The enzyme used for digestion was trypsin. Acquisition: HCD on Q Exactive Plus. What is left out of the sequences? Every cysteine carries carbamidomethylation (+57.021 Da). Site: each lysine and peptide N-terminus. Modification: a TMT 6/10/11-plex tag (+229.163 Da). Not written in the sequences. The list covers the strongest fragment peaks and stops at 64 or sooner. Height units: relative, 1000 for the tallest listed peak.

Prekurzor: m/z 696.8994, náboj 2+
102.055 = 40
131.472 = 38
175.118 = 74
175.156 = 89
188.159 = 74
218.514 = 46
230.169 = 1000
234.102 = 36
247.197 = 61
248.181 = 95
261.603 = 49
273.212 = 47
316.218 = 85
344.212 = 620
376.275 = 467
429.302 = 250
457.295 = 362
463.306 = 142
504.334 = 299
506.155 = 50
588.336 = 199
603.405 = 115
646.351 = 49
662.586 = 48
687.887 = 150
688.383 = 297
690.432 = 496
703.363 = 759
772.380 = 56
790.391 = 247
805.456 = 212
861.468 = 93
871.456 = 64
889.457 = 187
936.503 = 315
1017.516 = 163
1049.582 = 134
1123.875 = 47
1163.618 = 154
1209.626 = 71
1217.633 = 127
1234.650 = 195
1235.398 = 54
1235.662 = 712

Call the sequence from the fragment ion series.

Precursor at m/z 696.8994 and 2+, hence neutral mass 1391.784 Da.

y series | from C-terminus | start H2O + H+ (19.018):
y1 376.275: +357.257 = K(+229.16)
y2 504.334: +128.059 = Q
y3 603.405: +99.071 = V
y4 690.432: +87.027 = S
y5 805.456: +115.024 = D
y6 936.503: +131.047 = M
y7 1049.582: +113.079 = L/I
Between the last y ion and the whole peptide (MH+): 343.21 = N with the terminal +229.16

Reading the b ions from the N-terminus, with a proton (1.007) as the start:
b1 344.212: +343.205 = N with the terminal +229.16
b2 457.295: +113.083 = L/I
b3 588.336: +131.041 = M
b4 703.363: +115.027 = D
b5 790.391: +87.028 = S
b6 889.457: +99.066 = V
b7 1017.516: +128.059 = Q
Spacing between the final b ion and MH+ minus water: 357.26 = K(+229.16)

We match the spectrum to NIMDSVQK, calculated mass 1391.785 Da. The steps do not tell L from I, so the letters chosen there are not shown by the ladders.

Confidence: 99%
Peak assignments: {"376.275": "y1+", "504.334": "y2+", "603.405": "y3+", "690.432": "y4+", "805.456": "y5+", "936.503": "y6+", "1049.582": "y7+", "344.212": "b1+", "457.295": "b2+", "588.336": "b3+", "703.363": "b4+", "790.391": "b5+", "889.457": "b6+", "1017.516": "b7+", "772.380": "b5-H2O+", "871.456": "b6-H2O+", "316.218": "a1+", "429.302": "a2+", "861.468": "a6+", "687.887": "precursor-H2O++", "688.383": "precursor-NH3++", "230.169": "tag ion"}